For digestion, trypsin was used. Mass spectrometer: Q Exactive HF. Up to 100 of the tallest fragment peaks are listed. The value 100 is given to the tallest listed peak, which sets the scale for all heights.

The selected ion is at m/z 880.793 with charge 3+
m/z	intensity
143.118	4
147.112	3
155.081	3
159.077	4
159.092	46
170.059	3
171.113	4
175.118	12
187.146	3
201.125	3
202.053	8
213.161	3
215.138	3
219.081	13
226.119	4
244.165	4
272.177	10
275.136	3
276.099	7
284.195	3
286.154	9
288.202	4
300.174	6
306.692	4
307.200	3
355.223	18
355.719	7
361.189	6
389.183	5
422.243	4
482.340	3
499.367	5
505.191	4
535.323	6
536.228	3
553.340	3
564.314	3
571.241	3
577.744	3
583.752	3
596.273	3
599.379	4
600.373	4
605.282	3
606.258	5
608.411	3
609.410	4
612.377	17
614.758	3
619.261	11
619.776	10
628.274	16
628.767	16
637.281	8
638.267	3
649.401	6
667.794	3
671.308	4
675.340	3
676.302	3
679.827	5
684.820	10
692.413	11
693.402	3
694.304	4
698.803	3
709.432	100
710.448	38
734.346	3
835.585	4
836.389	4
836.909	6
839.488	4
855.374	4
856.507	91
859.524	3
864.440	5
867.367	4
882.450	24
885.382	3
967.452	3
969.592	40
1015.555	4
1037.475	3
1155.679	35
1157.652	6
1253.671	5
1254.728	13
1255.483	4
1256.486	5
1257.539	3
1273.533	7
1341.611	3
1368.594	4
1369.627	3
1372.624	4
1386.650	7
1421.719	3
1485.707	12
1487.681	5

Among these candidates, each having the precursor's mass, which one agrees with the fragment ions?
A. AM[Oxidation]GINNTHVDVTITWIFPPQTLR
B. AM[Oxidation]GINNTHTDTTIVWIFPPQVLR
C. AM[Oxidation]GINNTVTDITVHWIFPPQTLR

The answer is B. Matched b and y ions: 7 for A, 20 for B and 6 for C.

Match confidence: almost certain, 99%
Peak annotations: internal GI-CO 143.118, b2-CH4SO 155.081, immonium W 159.092, internal GI 171.113, y1 175.118, internal IV 213.161, internal TI 215.138, b2 219.081, internal PQ 226.119, b3 276.099, internal VW 286.154, y2 288.202, y5^2+ 306.692, y6^2+ 355.223, a4 361.189, b4 389.183, internal PPQVL 535.323, b10^2+ 536.228, b11-H2O^2+ 577.744, y5 612.377, b12-H2O^2+ 628.274, b12-NH3^2+ 628.767, b12^2+ 637.281, b13-H2O^2+ 684.820, y6-NH3 692.413, y6 709.432, b14-H2O^2+ 734.346, b15^2+ 836.389, y7-NH3 839.488, b8 855.374, y7 856.507, y8 969.592, y9 1155.679, y10 1254.728, b12 1273.533, b13-H2O 1368.594, b13-NH3 1369.627, b13 1386.650, b14 1485.707